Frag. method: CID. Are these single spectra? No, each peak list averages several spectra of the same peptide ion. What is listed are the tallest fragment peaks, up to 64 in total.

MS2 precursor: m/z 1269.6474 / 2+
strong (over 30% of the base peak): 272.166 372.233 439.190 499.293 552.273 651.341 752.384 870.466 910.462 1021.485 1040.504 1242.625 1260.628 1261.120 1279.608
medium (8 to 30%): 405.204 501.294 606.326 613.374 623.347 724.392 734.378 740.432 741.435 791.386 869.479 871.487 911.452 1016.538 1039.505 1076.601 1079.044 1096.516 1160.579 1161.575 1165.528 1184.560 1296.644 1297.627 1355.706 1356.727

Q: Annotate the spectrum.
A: y2 +PR 272.17; y4 +QV 499.29; y6 +QL 740.43; y7 +E 869.48; y8 +F 1016.54; y10 +PE 1242.63; y11 +L 1355.71; y20++ 1079.04; y21++ +Y 1160.58; b4 439.19; b5 +I 552.27; b6 +V 651.34; b7 +T 752.38; b9 +GT 910.46; b10 +E 1039.51; b11 +G 1096.52; b13 +SL 1296.64; b7-H2O 734.38; b8-H2O 791.39; b10-H2O 1021.49; b12-H2O 1165.53; a6 623.35; a7 724.39; precursor-H2O++ 1260.63; precursor-NH3++ 1261.12; b9 iso1 911.45; b10 iso1 1040.50; b13 iso1 1297.63; y11 iso1 1356.73

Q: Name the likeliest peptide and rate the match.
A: AFYGIVTGTEGSLPEFEQLQVPR
Probability: 99%
Alternatives: -